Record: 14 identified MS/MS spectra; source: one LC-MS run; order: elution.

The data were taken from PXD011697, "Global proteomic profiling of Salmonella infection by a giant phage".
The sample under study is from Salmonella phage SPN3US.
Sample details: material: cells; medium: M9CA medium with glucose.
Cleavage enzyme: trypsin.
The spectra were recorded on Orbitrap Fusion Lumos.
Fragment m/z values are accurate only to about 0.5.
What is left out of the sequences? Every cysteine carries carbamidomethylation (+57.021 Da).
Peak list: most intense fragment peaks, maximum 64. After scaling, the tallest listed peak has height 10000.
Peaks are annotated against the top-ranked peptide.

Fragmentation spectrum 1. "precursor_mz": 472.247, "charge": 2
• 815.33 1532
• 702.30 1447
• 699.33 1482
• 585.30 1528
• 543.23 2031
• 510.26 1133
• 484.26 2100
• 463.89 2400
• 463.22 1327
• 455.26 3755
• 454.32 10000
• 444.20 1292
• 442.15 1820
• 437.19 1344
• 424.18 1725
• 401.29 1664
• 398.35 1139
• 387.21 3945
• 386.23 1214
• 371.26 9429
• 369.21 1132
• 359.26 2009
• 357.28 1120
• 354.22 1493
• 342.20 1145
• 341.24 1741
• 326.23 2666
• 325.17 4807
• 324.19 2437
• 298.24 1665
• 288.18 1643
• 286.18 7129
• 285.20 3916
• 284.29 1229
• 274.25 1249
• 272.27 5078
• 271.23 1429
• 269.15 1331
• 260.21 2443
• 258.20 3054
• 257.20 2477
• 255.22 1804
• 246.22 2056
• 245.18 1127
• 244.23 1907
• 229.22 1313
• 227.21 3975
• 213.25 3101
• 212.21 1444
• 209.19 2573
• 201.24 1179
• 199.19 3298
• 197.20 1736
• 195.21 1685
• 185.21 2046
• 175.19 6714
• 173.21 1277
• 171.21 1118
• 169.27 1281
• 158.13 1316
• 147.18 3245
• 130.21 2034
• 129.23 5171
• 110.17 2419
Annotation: 158.13 (y1-NH3); 175.19 (y1); 227.21 (b2-H2O); 257.20 (y2-NH3); 274.25 (y2); 341.24 (b3-H2O or y6-H2O++); 354.22 (y3-NH3); 359.26 (b3); 371.26 (y3); 442.15 (b4-H2O); 463.22 (p-H2O++); 484.26 (y4); 585.30 (y5); 699.33 (y6)
Call: EDNTLPVR
Probability: 99%
Runners-up: n/a
Modifications: none; Share of listed intensity explained: 25%; Bond coverage: 6 of 7

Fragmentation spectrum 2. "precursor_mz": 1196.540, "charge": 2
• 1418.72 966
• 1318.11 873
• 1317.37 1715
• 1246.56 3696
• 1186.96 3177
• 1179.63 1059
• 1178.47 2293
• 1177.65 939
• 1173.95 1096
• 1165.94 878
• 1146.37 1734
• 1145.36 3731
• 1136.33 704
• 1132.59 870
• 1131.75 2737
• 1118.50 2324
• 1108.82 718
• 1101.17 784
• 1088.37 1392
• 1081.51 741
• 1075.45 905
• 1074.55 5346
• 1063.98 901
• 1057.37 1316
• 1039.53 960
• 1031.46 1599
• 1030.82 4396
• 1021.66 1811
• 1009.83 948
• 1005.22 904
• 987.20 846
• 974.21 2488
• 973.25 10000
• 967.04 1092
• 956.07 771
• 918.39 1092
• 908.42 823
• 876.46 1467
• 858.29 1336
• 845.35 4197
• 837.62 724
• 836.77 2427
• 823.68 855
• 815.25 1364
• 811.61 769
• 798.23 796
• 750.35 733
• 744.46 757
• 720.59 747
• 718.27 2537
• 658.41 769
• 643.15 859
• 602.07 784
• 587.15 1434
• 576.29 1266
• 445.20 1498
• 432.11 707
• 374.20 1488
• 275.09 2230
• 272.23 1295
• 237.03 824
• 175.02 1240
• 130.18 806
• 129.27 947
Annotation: 175.02 (y1); 845.35 (b6); 918.39 (a7); 956.07 (y8-NH3); 973.25 (y8); 974.21 (y8 isotope); 1118.50 (a9); 1246.56 (y11)
Call: ERPWLYTSLAMACYGDSTDR
Probability: 90%
Runners-up: n/a
Modifications: only the fixed ones; Share of listed intensity explained: 25%; Bond coverage: 4 of 19

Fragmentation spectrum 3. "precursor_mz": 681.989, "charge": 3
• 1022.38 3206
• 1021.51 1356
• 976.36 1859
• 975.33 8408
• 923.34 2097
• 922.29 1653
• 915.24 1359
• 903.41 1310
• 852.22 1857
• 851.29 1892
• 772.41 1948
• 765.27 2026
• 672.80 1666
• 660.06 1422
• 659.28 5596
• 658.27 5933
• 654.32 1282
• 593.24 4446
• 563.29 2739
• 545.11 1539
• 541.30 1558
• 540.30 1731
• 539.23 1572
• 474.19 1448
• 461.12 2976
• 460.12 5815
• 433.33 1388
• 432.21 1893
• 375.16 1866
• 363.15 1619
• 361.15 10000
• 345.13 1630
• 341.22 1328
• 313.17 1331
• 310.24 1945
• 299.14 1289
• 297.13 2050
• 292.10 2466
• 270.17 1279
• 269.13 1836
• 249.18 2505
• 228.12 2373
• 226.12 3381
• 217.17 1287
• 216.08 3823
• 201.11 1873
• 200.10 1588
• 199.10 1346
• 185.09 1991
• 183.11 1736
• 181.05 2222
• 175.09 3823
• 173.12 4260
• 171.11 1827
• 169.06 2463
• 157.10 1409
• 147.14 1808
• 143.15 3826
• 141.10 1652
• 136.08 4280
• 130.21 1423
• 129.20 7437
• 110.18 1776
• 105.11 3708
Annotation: 136.08 (immonium Y); 157.10 (y1-H2O); 175.09 (y1); 181.05 (y2++ or b4++); 216.08 (b2); 361.15 (y2); 563.29 (y4); 765.27 (y6); 915.24 (y16++); 923.34 (b9-H2O); 975.33 (y8); 976.36 (y8 isotope)
Call: SQGSM[+15.9949]AVTYKPLSDSDWR
Probability: 90%
Runners-up: n/a
Modifications: oxidation on M5; Share of listed intensity explained: 27%; Bond coverage: 6 of 17

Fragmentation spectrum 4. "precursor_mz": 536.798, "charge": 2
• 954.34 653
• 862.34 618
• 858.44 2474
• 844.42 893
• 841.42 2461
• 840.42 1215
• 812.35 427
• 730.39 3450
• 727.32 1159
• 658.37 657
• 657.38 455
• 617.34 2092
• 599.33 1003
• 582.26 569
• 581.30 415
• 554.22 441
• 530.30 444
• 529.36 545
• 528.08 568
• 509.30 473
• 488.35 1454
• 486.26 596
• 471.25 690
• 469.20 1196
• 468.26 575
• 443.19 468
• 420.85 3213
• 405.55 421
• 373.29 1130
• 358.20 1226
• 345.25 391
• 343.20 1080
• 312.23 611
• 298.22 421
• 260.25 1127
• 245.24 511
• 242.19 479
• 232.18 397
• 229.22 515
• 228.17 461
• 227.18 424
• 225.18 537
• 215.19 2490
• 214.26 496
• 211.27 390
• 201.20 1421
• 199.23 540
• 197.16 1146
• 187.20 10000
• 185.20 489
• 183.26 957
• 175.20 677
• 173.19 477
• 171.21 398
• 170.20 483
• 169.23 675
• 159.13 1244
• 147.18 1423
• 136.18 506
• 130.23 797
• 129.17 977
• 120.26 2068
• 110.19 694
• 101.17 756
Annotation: 129.17 (y1-H2O); 147.18 (y1); 187.20 (a2); 197.16 (b2-H2O); 215.19 (b2); 242.19 (y2-H2O); 260.25 (y2); 343.20 (b3); 373.29 (y3); 420.85 (y7-H2O++); 488.35 (y4); 599.33 (y5-H2O); 617.34 (y5); 730.39 (y6); 840.42 (y7-H2O); 841.42 (y7-NH3); 858.44 (y7)
Call: DVQLEDLLK
Probability: 99%
Runners-up: n/a
Modifications: none; Share of listed intensity explained: 55%; Bond coverage: 7 of 8

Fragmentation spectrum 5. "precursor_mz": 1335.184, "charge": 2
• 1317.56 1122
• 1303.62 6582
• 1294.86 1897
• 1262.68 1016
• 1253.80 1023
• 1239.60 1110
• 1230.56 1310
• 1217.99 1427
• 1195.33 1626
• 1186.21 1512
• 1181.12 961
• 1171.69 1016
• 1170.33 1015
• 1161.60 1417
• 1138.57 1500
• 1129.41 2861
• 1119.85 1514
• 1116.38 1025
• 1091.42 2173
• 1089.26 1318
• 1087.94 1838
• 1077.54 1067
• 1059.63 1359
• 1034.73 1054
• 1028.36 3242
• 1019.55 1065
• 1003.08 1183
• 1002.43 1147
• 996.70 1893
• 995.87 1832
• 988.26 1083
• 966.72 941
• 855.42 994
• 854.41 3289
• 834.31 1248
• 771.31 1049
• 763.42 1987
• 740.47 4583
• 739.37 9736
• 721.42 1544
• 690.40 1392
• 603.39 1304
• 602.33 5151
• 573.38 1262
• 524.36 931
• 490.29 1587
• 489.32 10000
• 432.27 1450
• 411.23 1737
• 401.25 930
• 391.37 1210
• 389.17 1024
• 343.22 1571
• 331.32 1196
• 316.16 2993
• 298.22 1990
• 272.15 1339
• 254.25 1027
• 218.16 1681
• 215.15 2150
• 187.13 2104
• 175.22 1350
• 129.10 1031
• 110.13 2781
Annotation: 110.13 (immonium H); 129.10 (y1-H2O); 187.13 (a2); 215.15 (b2); 218.16 (y2); 298.22 (b3-H2O); 316.16 (b3); 331.32 (y3); 401.25 (a4); 411.23 (b4-H2O); 432.27 (y4); 489.32 (y5); 490.29 (y5 isotope); 602.33 (y6); 603.39 (y6 isotope); 721.42 (y7-H2O); 739.37 (y7); 740.47 (y7 isotope); 854.41 (y8); 855.42 (y8 isotope); 1028.36 (y19++)
Call: TLTIADNGVGM[+15.9949]NRDEVIDHLGTIAK
Probability: 99%
Runners-up: n/a
Modifications: oxidation on M11; Share of listed intensity explained: 49%; Bond coverage: 10 of 24

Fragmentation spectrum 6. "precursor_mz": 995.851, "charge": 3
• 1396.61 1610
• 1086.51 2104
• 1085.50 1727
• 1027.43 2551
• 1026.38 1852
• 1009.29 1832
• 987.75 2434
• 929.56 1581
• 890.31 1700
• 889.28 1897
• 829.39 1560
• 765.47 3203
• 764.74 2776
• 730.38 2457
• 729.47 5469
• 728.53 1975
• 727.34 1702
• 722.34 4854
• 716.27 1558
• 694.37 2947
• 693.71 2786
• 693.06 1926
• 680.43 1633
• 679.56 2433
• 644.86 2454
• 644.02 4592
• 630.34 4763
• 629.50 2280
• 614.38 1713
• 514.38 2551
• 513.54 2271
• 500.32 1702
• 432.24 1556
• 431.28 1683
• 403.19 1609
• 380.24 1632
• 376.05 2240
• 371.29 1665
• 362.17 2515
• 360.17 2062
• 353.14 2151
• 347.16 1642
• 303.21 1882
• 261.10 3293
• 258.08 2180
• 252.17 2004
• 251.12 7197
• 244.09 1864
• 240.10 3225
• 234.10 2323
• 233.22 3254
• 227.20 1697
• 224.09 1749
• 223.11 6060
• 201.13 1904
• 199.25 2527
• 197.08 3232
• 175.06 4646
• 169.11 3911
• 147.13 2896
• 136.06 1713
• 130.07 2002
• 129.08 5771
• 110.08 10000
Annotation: 110.08 (immonium H); 136.06 (immonium Y); 175.06 (y1); 223.11 (a2); 233.22 (b2-H2O); 251.12 (b2); 303.21 (y2); 362.17 (b3-H2O); 380.24 (b3); 644.02 (b10++); 764.74 (b13++); 765.47 (y14++); 889.28 (b7); 1026.38 (b8)
Call: HLEFFNTHPYVAAPVLGVTLAM[+15.9949]EEKR
Probability: 90%
Runners-up: n/a
Modifications: oxidation on M22; Share of listed intensity explained: 31%; Bond coverage: 9 of 25

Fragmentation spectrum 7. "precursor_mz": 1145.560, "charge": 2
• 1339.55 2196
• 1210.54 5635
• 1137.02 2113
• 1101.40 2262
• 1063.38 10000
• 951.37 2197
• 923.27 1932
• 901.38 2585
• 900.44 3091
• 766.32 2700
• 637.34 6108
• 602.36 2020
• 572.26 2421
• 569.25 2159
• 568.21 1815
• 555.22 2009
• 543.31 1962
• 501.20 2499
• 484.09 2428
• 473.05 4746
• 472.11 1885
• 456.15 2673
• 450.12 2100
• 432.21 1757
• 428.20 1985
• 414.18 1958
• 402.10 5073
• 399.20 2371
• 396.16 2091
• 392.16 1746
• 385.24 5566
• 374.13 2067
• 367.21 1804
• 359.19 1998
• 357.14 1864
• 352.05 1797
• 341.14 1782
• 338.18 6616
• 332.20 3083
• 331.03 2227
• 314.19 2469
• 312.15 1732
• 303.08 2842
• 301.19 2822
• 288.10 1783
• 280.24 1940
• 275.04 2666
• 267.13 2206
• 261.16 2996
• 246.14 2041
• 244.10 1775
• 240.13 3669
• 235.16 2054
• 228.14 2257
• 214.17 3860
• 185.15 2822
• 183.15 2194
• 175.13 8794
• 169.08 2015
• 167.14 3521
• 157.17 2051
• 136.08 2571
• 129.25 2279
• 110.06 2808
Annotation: 110.06 (immonium H); 136.08 (immonium Y); 175.13 (y1); 214.17 (b2); 338.18 (y2); 374.13 (a4); 402.10 (b4); 450.12 (y3-NH3); 484.09 (b5-NH3); 501.20 (b5); 555.22 (b6-NH3); 572.26 (b6); 637.34 (y5); 766.32 (y6); 951.37 (b9); 1063.38 (y9); 1210.54 (y10); 1339.55 (y11)
Call: VNMGVAIEHEFPSIEGLEYR
Probability: 99%
Runners-up: n/a
Modifications: none; Share of listed intensity explained: 40%; Bond coverage: 11 of 19

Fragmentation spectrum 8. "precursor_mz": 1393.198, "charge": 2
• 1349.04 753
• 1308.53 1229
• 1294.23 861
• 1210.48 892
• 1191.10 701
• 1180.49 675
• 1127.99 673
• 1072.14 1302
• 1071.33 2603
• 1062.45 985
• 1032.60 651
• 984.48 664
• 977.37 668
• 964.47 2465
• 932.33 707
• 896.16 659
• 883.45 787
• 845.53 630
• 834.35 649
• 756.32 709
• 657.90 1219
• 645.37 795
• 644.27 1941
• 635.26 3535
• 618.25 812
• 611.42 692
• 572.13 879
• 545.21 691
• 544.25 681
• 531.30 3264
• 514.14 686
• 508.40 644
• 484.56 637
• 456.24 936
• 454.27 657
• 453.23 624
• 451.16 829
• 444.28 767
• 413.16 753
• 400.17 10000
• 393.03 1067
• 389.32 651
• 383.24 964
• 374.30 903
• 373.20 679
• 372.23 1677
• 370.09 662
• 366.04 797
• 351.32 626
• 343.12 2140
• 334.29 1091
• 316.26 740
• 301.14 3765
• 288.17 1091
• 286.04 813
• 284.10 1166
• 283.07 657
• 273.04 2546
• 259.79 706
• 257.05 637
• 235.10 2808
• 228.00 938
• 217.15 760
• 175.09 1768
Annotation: 175.09 (y1); 273.04 (a2); 283.07 (b2-H2O); 284.10 (b2-NH3); 301.14 (b2); 372.23 (a3); 383.24 (b3-NH3); 400.17 (b3); 514.14 (b4-NH3); 531.30 (b4); 618.25 (y5-NH3); 635.26 (y5); 644.27 (b5); 645.37 (b5 isotope); 834.35 (y7-NH3); 964.47 (y8); 977.37 (b8); 1062.45 (y9-NH3 or y18-H2O++); 1127.99 (y19++); 1180.49 (y10); 1308.53 (y11)
Call: NWVMIPHVTHFDKTDITDLEAFR
Probability: 99%
Runners-up: n/a
Modifications: none; Share of listed intensity explained: 51%; Bond coverage: 10 of 22

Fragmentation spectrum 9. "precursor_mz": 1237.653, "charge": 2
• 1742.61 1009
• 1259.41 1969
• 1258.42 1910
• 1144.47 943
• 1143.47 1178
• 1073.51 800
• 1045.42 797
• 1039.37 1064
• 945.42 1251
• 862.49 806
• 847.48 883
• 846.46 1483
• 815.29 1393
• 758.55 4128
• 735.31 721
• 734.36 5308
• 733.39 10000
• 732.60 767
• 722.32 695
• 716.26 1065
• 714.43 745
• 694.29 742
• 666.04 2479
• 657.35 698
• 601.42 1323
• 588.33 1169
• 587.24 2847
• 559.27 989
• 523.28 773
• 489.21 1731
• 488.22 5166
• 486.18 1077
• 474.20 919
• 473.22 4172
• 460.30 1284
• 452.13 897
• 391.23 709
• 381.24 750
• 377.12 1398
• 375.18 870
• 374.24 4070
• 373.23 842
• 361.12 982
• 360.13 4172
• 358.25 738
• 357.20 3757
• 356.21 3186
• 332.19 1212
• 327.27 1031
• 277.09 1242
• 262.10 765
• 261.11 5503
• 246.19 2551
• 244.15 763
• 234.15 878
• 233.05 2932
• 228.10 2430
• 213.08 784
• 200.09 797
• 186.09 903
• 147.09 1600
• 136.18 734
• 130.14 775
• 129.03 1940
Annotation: 129.03 (y1-H2O); 136.18 (immonium Y); 147.09 (y1); 186.09 (b2); 228.10 (y2-H2O); 246.19 (y2); 356.21 (y3-H2O); 357.20 (y3-NH3); 358.25 (y3-NH3 isotope); 374.24 (y3); 375.18 (y3 isotope); 381.24 (b4-NH3); 473.22 (y4); 474.20 (y4 isotope); 733.39 (y6); 734.36 (y6 isotope); 758.55 (b13++); 846.46 (y7); 847.48 (y7 isotope); 945.42 (b8); 1039.37 (y17++); 1143.47 (b10); 1144.47 (b10 isotope)
Call: ANPDYLRDVVDQELLPYVQVK
Probability: 99%
Runners-up: n/a
Modifications: none; Share of listed intensity explained: 48%; Bond coverage: 11 of 20

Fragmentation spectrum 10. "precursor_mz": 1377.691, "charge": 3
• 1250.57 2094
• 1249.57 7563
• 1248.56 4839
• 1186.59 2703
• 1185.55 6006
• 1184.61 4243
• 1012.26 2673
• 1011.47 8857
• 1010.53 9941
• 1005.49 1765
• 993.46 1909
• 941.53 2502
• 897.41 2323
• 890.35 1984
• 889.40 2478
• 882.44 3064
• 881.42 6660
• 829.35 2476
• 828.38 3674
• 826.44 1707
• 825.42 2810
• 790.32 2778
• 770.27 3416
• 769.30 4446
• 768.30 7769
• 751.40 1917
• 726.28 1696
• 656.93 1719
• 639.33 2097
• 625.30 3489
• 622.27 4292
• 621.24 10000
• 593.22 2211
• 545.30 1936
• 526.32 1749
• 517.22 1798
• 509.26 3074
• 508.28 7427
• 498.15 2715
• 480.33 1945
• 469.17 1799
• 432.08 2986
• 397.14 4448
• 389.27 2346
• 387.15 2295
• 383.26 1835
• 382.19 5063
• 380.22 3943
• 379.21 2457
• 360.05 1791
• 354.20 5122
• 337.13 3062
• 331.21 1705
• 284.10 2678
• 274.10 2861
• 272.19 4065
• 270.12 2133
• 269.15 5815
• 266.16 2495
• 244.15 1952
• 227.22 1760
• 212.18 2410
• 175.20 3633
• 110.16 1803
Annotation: 110.16 (immonium H); 175.20 (y1); 274.10 (y2); 380.22 (b3); 387.15 (y3); 508.28 (b4); 509.26 (b4 isotope); 593.22 (a5); 621.24 (b5); 622.27 (b5 isotope); 751.40 (b6-NH3); 768.30 (b6); 769.30 (b6 isotope); 790.32 (y6); 881.42 (b7); 882.44 (b7 isotope); 889.40 (y7); 993.46 (b8-NH3); 1010.53 (b8); 1248.56 (y10)
Call: NQHQIFLEPEGLTSNEIYPNGISTSLPFDVQM[+15.9949]QIVR
Probability: 90%
Runners-up: n/a
Modifications: oxidation on M32; Share of listed intensity explained: 40%; Bond coverage: 12 of 35

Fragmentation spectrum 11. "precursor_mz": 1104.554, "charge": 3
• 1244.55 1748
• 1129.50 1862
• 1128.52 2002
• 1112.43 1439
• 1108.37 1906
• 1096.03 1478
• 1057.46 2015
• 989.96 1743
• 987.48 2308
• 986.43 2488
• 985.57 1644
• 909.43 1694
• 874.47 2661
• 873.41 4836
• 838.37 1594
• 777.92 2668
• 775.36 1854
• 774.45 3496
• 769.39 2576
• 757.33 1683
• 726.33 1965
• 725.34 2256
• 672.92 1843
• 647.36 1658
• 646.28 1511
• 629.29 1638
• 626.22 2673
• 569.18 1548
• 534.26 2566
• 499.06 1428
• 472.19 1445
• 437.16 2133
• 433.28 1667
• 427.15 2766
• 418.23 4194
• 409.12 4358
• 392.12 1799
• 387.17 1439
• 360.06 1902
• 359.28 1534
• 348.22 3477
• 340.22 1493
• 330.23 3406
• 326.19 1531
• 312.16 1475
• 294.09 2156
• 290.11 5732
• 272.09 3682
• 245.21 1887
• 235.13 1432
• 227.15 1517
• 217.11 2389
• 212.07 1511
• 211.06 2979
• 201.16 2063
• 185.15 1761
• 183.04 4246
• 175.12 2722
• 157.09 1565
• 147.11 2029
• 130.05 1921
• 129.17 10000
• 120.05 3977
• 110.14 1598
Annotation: 110.14 (immonium H); 120.05 (immonium F); 129.17 (y1-H2O); 147.11 (y1); 157.09 (b2-H2O); 175.12 (b2); 272.09 (b3-H2O); 290.11 (b3); 418.23 (y3); 437.16 (b4); 534.26 (b5); 629.29 (b6-H2O or y5-NH3); 646.28 (y5); 647.36 (b6); 672.92 (y12++); 774.45 (y6); 775.36 (y6 isotope); 777.92 (y14++); 873.41 (y7); 874.47 (y7 isotope); 986.43 (y8); 1057.46 (y9); 1128.52 (y10 or b21++); 1244.55 (a11)
Call: SSDFPLPFDHEVLASDPLTDAAIVQLDRDK
Probability: 99%
Runners-up: n/a
Modifications: none; Share of listed intensity explained: 46%; Bond coverage: 14 of 29

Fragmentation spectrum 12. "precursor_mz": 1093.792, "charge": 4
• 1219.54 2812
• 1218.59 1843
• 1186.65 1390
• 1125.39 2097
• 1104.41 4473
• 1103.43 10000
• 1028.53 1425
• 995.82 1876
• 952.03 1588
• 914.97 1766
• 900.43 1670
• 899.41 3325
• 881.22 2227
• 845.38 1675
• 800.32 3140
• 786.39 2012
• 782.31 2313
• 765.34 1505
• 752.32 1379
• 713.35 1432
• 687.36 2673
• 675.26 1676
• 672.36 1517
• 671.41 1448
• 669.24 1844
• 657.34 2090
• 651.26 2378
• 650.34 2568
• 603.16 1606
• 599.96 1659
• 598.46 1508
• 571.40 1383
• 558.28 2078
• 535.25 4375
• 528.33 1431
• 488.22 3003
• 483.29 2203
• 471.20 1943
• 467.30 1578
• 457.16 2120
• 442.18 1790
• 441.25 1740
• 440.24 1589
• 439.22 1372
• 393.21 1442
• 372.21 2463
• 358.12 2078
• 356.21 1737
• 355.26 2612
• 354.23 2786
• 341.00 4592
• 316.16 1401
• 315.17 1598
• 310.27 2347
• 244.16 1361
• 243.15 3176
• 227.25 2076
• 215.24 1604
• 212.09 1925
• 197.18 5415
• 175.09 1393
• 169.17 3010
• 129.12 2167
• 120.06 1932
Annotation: 120.06 (immonium F); 175.09 (y1); 243.15 (b2); 354.23 (b3-H2O); 372.21 (b3); 467.30 (b4-H2O); 535.25 (y5); 650.34 (y6); 687.36 (b6); 765.34 (y7); 782.31 (b7-H2O); 786.39 (y14++); 800.32 (b7); 899.41 (b8); 900.43 (b8 isotope); 1103.43 (y10); 1104.41 (y10 isotope)
Call: ELELSDIVIEPVLPNEFDASGDVTAFM[+15.9949]AHLPQLDDAFAAR
Probability: 90%
Runners-up: n/a
Modifications: oxidation on M27; Share of listed intensity explained: 36%; Bond coverage: 11 of 39

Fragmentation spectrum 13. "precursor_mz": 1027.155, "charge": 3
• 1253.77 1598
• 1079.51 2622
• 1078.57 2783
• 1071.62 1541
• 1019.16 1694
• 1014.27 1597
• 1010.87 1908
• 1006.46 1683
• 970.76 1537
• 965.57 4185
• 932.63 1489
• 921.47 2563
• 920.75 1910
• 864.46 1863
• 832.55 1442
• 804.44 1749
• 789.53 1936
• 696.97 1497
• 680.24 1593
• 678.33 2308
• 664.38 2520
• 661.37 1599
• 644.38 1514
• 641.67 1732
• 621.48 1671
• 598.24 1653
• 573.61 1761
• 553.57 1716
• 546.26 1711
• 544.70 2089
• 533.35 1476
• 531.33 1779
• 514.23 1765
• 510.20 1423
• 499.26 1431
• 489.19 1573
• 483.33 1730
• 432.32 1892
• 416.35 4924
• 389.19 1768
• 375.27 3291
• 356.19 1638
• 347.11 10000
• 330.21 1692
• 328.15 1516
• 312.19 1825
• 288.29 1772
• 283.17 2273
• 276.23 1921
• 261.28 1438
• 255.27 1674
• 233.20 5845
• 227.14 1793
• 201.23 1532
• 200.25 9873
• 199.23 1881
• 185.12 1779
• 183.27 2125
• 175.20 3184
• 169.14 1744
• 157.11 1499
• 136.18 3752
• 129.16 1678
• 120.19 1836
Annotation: 120.19 (immonium F); 136.18 (immonium Y); 157.11 (y1-H2O); 175.20 (y1); 200.25 (b2); 288.29 (y2); 330.21 (b3-NH3); 347.11 (b3); 416.35 (y3); 483.33 (y8++); 514.23 (y4-NH3); 531.33 (y4); 546.26 (a5); 644.38 (b6-NH3); 661.37 (b6); 678.33 (y5); 864.46 (y7); 965.57 (y8); 970.76 (y16++); 1014.27 (y17++); 1078.57 (y9); 1253.77 (y21++)
Call: AQM[+15.9949]INSYDNSVTYVDHFITSVFDQLR
Probability: 99%
Runners-up: n/a
Modifications: oxidation on M3; Share of listed intensity explained: 45%; Bond coverage: 14 of 25

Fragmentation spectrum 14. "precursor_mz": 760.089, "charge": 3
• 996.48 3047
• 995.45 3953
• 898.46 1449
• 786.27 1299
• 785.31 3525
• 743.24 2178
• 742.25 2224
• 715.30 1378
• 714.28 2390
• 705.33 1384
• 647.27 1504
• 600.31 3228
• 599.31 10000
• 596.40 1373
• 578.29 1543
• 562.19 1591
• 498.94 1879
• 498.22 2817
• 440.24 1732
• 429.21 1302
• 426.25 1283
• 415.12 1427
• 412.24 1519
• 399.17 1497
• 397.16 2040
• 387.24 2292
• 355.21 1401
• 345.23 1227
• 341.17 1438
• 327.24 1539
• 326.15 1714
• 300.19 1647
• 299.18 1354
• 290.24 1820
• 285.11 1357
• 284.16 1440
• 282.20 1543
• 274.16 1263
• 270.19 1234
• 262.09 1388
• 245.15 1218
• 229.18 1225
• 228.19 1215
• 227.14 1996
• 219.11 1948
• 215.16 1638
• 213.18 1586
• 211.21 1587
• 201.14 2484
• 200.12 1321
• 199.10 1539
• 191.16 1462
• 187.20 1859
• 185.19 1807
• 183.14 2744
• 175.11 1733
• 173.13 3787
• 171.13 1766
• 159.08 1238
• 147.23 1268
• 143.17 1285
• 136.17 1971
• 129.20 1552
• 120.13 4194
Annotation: 171.13 (b2); 175.11 (y1); 274.16 (y2); 284.16 (b3); 300.19 (y5++); 341.17 (b4); 387.24 (y3); 412.24 (a5); 440.24 (b5); 498.22 (y9++); 578.29 (b7-H2O); 596.40 (b7 or y11-H2O++); 599.31 (y5); 600.31 (y5 isotope); 714.28 (y6); 715.30 (y6 isotope); 785.31 (y7 or y15++); 898.46 (y8); 995.45 (y9); 996.48 (y9 isotope)
Call: LGLGVGVIASMAVDPLADPDLVR
Probability: 99%
Runners-up: n/a
Modifications: none; Share of listed intensity explained: 40%; Bond coverage: 11 of 22